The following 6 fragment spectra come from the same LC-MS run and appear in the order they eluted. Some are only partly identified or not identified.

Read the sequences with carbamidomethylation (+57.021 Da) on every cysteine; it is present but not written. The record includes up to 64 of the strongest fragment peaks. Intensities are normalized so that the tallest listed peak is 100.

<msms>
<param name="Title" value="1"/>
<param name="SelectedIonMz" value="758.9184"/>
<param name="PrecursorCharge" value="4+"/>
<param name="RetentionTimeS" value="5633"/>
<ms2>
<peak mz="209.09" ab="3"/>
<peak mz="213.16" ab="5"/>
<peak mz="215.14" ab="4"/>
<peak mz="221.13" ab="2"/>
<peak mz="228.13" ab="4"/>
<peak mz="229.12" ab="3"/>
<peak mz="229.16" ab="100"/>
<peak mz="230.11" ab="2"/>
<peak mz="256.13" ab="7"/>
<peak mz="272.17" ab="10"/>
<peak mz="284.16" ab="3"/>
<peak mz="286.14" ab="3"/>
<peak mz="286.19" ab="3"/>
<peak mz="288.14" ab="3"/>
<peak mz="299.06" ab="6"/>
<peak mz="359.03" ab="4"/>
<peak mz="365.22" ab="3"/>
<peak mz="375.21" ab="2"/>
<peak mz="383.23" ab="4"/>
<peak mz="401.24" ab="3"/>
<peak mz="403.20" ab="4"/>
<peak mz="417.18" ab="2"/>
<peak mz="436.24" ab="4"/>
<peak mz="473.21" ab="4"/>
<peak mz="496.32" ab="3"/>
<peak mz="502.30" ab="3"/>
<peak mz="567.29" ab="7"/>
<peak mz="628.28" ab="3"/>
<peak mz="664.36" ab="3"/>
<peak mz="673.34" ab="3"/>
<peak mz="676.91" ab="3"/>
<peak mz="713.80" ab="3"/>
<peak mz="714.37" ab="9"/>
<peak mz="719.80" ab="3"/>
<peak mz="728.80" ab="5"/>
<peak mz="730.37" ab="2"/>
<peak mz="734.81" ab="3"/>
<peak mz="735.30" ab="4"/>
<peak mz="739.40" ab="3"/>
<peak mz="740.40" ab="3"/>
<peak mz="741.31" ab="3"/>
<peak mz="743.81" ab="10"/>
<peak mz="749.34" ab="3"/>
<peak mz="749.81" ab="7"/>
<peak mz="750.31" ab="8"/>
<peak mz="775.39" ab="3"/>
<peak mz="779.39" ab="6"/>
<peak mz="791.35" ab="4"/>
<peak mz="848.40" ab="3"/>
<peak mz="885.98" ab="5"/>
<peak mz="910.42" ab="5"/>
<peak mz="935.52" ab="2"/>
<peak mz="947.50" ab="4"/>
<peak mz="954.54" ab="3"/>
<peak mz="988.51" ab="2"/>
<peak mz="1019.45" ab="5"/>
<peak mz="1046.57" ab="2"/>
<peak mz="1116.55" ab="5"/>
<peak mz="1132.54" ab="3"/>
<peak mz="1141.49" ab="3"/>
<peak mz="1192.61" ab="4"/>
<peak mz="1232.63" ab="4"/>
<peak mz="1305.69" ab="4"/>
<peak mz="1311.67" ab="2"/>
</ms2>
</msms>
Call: ISQEAPIPVINVSSEDIRPGGAGSVIANLK with an M+1 precursor (prob. 40%); or ISQEAPIPVIN[Deamidated]VSSEDIRPGGAGSVIANLK (prob. 10%)
The extra dalton could be deamidation or an isotope peak.
Marked peaks for the leading candidate: {"401.24": "y8^2+", "676.91": "y14^2+", "885.98": "y18^2+", "739.40": "b7", "935.52": "b9"}

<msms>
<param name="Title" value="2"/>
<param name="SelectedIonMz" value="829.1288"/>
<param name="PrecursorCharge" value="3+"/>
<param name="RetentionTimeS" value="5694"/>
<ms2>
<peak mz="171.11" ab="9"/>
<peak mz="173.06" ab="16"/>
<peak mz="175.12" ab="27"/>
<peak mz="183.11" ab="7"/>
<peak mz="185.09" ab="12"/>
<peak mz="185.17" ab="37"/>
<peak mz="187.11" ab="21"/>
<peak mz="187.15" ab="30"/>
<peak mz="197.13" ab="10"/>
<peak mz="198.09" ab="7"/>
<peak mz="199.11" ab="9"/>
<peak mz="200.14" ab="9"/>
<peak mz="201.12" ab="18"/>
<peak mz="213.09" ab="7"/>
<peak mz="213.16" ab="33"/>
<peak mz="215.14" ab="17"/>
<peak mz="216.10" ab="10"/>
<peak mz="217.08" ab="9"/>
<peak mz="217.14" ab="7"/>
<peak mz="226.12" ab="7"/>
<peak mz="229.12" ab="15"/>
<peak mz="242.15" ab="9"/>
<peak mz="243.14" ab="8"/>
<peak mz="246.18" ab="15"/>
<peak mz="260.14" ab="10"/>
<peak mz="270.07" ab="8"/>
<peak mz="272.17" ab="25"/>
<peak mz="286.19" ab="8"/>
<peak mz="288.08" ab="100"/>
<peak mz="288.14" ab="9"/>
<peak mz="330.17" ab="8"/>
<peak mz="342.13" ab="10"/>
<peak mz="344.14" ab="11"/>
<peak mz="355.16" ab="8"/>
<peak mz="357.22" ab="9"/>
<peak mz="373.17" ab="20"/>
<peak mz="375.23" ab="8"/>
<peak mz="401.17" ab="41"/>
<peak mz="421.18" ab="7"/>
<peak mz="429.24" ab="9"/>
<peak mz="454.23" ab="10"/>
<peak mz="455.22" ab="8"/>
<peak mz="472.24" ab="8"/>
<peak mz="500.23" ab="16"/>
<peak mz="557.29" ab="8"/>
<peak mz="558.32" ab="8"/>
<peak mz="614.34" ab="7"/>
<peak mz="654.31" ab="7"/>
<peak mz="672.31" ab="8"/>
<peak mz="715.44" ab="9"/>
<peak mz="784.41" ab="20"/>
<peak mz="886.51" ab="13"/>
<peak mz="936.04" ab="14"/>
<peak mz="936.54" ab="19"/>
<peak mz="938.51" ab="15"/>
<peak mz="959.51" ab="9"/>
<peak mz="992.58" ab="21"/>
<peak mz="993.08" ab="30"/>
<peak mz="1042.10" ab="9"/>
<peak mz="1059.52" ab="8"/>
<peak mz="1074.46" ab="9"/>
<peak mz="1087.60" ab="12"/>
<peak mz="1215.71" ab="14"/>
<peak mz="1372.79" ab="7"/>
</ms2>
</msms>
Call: DGDLVLVSELAGVKKEDLNIEVK with an M+2 precursor (prob. 99%)
Explained intensity: 45%
Residues the ladder does not order: D1-G2, S8-V13, E16-D17, L18-I20, V22-K23
Marked peaks: {"246.18": "y2", "375.23": "y3", "715.44": "y6", "959.51": "y8", "1087.60": "y9", "1215.71": "y10", "886.51": "y16^2+", "936.04": "y17^2+", "992.58": "y18^2+", "1042.10": "y19^2+", "173.06": "b2", "288.08": "b3", "401.17": "b4", "500.23": "b5", "357.22": "y3-18", "270.07": "b3-18", "373.17": "a4", "472.24": "a5", "242.15": "int. LAG", "330.17": "int. SEL", "429.24": "int. LVSE", "936.54": "y17^2+ iso1", "993.08": "y18^2+ iso1"}

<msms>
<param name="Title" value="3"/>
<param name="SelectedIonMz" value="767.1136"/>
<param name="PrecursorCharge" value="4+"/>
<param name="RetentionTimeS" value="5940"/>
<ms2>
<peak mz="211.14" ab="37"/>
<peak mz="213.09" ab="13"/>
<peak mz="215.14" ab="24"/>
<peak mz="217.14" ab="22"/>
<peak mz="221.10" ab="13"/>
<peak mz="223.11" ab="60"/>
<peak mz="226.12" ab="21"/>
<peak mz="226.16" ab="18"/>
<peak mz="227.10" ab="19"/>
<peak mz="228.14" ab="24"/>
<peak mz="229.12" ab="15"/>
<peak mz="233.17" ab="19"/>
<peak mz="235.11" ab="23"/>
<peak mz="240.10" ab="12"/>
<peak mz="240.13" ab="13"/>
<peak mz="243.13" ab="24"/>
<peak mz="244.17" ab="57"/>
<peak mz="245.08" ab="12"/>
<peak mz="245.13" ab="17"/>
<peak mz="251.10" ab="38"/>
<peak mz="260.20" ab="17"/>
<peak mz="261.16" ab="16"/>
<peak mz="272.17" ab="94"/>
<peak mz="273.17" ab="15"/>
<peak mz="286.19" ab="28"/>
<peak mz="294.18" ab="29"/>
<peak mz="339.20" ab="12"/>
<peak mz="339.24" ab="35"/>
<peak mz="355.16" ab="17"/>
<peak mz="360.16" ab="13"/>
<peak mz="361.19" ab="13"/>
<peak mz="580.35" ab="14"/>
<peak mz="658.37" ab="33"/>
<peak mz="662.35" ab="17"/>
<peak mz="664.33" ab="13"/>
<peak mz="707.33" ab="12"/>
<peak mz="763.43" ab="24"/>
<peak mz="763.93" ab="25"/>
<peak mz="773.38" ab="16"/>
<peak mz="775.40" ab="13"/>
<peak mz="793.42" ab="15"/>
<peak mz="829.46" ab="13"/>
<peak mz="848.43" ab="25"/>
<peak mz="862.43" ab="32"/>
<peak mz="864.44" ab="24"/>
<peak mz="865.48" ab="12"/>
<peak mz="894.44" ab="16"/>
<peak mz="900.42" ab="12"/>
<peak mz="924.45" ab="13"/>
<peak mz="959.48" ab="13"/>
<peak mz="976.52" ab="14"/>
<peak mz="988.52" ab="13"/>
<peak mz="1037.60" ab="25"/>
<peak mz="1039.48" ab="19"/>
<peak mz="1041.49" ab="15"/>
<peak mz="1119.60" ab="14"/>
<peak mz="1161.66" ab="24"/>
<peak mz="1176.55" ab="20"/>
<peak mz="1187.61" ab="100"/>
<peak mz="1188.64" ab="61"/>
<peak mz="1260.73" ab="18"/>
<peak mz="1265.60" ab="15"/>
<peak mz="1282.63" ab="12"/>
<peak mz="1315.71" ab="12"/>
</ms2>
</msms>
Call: GDGPSASEQEDDFGFPIKPFDFTTGKFK with an M+1 precursor (prob. 55%)
Marked peaks: {"294.18": "y2", "580.35": "y5", "1187.61": "y10", "1315.71": "y11", "658.37": "y11^2+", "763.43": "y13^2+", "865.48": "y15^2+", "763.93": "y13^2+ iso1"}

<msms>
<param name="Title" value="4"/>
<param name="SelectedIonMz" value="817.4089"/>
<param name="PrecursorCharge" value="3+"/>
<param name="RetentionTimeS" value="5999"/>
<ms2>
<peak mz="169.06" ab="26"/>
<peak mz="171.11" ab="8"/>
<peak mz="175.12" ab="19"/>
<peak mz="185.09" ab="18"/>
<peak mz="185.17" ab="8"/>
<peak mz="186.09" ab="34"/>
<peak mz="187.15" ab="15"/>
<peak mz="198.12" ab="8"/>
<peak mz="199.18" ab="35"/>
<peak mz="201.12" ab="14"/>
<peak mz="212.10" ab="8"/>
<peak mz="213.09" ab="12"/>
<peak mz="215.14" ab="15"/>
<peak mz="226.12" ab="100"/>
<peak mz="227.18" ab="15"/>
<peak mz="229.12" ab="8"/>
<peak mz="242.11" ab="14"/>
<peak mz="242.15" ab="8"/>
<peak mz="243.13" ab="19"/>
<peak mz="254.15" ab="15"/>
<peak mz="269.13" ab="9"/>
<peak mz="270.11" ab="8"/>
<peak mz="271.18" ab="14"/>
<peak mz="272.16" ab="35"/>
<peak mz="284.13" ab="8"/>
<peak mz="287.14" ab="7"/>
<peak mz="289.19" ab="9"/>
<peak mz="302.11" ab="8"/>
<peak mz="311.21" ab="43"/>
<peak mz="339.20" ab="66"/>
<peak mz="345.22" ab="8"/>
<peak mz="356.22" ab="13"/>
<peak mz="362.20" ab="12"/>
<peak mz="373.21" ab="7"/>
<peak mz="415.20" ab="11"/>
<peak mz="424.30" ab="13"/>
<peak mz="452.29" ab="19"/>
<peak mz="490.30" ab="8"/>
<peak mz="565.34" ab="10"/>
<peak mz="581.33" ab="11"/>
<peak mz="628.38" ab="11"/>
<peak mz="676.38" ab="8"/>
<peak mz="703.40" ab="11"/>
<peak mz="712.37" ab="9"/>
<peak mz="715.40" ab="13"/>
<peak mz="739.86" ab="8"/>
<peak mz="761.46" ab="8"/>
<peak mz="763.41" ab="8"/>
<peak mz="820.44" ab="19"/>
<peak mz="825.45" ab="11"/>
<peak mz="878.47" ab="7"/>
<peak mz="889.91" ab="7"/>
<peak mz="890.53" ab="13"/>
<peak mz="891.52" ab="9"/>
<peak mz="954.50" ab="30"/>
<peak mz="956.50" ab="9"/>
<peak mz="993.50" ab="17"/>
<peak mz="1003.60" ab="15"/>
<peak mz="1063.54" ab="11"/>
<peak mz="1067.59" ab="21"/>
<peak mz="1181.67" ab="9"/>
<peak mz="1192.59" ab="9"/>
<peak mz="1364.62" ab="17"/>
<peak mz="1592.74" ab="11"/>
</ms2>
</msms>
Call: GQTTGLIWDLGDEGWGSWKNTK with an M+1 precursor (prob. 90%)
Explained intensity: 20%
Residues the ladder does not order: G1-Q2, T4-I7, D9-L10, G11-D12, G14-W15, N20-K22
Marked peaks: {"362.20": "y3", "490.30": "y4", "676.38": "y5", "763.41": "y6", "820.44": "y7", "1063.54": "y9", "1192.59": "y10", "1364.62": "y12", "1592.74": "y14", "889.91": "y15^2+", "186.09": "b2", "287.14": "b3", "373.21": "y6-18^2+", "169.06": "b2-17", "269.13": "b3-18", "270.11": "b3-17"}

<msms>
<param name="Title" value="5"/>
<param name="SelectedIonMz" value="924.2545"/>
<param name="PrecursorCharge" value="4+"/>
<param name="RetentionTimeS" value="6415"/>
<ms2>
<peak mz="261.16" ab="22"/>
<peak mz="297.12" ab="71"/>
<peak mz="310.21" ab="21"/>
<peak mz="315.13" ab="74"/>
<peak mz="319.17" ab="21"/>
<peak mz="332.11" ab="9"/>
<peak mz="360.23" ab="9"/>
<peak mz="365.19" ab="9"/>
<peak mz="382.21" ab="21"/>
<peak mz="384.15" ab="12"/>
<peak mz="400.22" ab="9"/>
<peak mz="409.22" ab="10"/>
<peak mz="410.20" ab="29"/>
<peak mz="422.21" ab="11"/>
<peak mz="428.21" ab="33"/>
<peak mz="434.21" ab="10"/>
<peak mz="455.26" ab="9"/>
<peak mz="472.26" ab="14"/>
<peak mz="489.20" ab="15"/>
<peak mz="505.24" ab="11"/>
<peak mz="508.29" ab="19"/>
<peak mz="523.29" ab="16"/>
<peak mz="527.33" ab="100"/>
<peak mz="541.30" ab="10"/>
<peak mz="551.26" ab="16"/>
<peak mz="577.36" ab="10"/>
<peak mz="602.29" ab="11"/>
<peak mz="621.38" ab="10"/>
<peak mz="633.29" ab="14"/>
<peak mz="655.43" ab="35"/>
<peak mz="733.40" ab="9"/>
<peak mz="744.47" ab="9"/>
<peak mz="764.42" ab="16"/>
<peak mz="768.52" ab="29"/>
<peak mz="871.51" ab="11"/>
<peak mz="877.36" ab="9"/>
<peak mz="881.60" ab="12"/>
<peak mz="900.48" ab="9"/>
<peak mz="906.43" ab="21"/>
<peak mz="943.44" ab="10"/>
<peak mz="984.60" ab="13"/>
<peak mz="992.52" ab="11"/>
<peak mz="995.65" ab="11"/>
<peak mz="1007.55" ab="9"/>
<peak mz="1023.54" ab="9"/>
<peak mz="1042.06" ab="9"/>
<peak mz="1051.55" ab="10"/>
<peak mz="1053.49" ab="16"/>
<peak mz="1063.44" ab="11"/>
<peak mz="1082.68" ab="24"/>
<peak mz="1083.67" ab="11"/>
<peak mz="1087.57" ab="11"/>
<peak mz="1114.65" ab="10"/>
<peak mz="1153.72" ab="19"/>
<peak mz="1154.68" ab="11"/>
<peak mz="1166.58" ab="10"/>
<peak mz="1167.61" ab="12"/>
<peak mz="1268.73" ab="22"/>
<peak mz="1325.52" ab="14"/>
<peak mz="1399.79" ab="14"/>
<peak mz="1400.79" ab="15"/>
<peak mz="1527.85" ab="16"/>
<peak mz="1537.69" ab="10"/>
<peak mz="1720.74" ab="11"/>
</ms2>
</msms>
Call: EGQIILFIDELHTVVGAGAAEGAMDASNLLKPALAR with an M+3 precursor (prob. 90%)
Explained intensity: 53%
Residues the ladder does not order: E1-Q3, L6-V14, G16-E21, G22-A23, P32-R36
Marked peaks: {"527.33": "y5", "655.43": "y6", "768.52": "y7", "881.60": "y8", "995.65": "y9", "1082.68": "y10", "1153.72": "y11", "577.36": "y11^2+", "1268.73": "y12", "1399.79": "y13", "1527.85": "y15", "764.42": "y15^2+", "992.52": "y21^2+", "1042.06": "y22^2+", "315.13": "b3", "428.21": "b4", "541.30": "b5", "297.12": "b3-18", "410.20": "b4-18", "523.29": "b5-18", "400.22": "a4", "1400.79": "y13 iso1"}

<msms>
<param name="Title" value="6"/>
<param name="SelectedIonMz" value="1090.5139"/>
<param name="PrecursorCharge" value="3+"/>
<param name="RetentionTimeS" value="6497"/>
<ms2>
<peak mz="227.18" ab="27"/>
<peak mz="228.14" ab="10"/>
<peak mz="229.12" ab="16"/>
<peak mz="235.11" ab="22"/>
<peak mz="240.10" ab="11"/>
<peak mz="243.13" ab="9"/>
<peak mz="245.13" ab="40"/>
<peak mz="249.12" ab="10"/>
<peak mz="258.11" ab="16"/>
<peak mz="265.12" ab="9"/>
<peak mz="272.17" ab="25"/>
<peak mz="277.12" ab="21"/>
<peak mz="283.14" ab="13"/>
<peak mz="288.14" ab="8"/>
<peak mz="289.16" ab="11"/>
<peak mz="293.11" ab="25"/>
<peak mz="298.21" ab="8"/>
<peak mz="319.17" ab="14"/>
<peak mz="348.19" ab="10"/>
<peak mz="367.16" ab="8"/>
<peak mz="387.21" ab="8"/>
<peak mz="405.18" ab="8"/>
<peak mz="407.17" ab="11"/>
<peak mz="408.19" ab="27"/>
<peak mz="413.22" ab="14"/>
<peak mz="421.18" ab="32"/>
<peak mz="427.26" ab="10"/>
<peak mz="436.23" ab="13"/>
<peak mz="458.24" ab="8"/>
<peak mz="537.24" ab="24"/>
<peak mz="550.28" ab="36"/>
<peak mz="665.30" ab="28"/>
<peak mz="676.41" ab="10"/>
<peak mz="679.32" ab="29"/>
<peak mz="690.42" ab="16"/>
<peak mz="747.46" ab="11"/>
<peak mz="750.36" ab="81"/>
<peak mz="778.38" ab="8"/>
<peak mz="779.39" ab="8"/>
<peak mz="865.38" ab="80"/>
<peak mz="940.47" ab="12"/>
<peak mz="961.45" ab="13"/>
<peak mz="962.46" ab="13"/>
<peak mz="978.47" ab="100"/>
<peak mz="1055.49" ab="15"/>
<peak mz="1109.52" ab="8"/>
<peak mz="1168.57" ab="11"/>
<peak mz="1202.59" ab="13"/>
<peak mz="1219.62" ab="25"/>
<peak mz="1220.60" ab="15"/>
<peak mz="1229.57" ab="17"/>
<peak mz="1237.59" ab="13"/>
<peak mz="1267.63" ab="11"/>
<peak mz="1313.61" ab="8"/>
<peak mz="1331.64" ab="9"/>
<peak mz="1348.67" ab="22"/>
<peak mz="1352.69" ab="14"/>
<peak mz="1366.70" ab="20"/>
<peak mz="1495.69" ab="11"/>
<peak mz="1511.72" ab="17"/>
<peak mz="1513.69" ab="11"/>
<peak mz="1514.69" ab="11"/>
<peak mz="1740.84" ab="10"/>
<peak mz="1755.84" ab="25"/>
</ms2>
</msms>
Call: LLAEFSDGFEQFEPFYEQILDAENFNR with an M+1 precursor (prob. 99%)
Explained intensity: 74%
Residues the ladder does not order: F5-E10, F12-E13, P14-F15, Q18-I19, N26-R27
Marked peaks: {"289.16": "y2", "436.23": "y3", "550.28": "y4", "679.32": "y5", "750.36": "y6", "865.38": "y7", "978.47": "y8", "1219.62": "y10", "1348.67": "y11", "1511.72": "y12", "1755.84": "y14", "227.18": "b2", "298.21": "b3", "427.26": "b4", "1109.52": "b10", "1237.59": "b11", "1513.69": "b13", "367.16": "y6-17^2+", "961.45": "y8-17", "1202.59": "y10-17", "1331.64": "y11-17", "962.46": "b9-18", "1495.69": "b13-18", "229.12": "int. LD", "235.11": "int. FS", "240.10": "int. EQ-18", "245.13": "int. PF", "249.12": "int. EF-28", "258.11": "int. EQ", "265.12": "int. YE-28", "277.12": "int. EF", "293.11": "int. YE", "405.18": "int. FEQ", "408.19": "int. PFY", "421.18": "int. YEQ", "537.24": "int. EPFY", "665.30": "int. PFYEQ", "778.38": "int. PFYEQI", "1514.69": "b13 iso1"}

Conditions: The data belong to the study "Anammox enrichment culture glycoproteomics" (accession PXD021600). Species in the dataset: Candidatus Kuenenia stuttgartensis and Candidatus Brocadia sapporoensis. Conditions of this sample: material: enrichment culture biomass. Proteins were proteolysed with trypsin. Measured on Q Exactive (HCD).